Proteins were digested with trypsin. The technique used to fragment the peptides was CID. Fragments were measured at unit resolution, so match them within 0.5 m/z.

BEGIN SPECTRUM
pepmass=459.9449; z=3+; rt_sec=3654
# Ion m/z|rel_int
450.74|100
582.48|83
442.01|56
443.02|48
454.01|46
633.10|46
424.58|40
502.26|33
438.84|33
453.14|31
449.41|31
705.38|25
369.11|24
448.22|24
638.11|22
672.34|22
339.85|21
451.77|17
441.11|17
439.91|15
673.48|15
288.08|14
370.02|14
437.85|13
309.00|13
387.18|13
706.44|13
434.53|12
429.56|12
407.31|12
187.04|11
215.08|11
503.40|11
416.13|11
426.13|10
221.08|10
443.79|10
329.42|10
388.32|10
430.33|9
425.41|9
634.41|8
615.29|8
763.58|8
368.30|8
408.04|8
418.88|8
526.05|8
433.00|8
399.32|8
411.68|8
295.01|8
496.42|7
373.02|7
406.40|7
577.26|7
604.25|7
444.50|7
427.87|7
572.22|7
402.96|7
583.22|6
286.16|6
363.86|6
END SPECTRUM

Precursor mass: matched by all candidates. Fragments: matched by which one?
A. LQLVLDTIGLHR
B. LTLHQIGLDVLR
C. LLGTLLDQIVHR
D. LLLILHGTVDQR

B

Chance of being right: 99%
Peaks accounted for:
a2+: 187.04
b2+: 215.08
y2+: 288.08
y3+: 387.18
b8++: 438.84
prec-H2O+++: 454.01
b9++: 496.42
y4+: 502.26
y4+ isotope: 503.40
y9++: 526.05
y10++: 582.48
y5+: 615.29
y11++: 633.10
y6+: 672.34
b7+: 763.58